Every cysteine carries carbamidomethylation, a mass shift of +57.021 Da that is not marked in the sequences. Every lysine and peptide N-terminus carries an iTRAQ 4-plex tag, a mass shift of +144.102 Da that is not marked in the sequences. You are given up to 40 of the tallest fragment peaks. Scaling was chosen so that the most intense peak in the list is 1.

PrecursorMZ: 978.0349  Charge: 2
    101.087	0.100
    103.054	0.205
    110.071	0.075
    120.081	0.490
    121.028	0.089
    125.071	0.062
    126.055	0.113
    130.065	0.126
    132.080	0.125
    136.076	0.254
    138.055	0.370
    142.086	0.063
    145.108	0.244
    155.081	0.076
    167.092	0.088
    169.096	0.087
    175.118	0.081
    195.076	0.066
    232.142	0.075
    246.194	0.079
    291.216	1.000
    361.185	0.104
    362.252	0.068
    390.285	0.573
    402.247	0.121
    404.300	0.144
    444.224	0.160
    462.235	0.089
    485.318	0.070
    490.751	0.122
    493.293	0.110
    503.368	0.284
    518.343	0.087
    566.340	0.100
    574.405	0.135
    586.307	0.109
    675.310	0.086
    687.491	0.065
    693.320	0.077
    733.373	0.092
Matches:
1) SETSGSFEDALLAIVK [high, 99%]
Error: +2.6 ppm | Cleavages seen: 9 of 15 | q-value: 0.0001 | Source protein: Annexin A4 (ANXA4, P09525) | Neutral mass: 1954.055 Da
What each peak is:
| m/z | ion |
|---|---|
| 120.081 | immonium F |
| 145.108 | whole tag |
| 232.142 | b1 |
| 291.216 | y1 |
| 361.185 | b2 |
| 390.285 | y2 |
| 444.224 | b3-H2O |
| 462.235 | b3 |
| 503.368 | y3 |
| 574.405 | y4 |
| 675.310 | b6-H2O |
| 687.491 | y5 |
| 693.320 | b6 |

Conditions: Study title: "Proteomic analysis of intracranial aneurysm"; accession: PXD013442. The sample analysed here came from Homo sapiens. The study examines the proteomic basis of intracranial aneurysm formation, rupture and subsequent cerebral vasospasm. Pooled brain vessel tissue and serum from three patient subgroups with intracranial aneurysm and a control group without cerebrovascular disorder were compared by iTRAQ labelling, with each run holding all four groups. Sample conditions: material: brain vessel tissue; groups in itraq mix: control and three intracranial aneurysm subgroups (pooled). The digest was prepared with trypsin. Note that the data were acquired on LTQ Orbitrap with HCD fragmentation.